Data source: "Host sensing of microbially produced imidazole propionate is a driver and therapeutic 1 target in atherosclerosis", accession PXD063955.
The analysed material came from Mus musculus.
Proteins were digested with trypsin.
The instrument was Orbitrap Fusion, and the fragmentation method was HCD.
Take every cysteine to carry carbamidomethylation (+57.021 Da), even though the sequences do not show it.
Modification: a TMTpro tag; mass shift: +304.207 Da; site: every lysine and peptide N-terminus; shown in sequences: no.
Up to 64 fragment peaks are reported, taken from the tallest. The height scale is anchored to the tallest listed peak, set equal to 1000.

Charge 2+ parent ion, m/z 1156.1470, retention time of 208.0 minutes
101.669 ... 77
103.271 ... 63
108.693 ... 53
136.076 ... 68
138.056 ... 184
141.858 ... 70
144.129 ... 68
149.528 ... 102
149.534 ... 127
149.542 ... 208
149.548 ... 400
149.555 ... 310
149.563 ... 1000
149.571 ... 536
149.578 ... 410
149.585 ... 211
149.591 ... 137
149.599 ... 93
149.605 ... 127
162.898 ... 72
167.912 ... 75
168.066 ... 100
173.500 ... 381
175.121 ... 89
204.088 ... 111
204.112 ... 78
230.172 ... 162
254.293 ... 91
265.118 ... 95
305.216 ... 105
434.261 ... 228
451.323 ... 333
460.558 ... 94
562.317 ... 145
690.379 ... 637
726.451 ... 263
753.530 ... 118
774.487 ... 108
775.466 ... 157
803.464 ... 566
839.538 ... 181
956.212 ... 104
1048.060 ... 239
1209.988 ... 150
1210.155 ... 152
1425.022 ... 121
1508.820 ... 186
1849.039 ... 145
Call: EQQLPVNEETLFQK - 99%
Monoisotopic mass: 2310.2717 Da | Mass error: +3.4 ppm | Explained intensity: 27% | Protein match: Pogo transposable element with ZNF domain (Pogz, Q8BZH4) | Organism: Mus musculus | Measured neutral mass: 2310.279 Da
Assigned peaks: 451.323 y1 | 726.451 y3 | 839.538 y4 | 434.261 b1 | 562.317 b2 | 690.379 b3 | 803.464 b4 | 775.466 a4 | 305.216 intact tag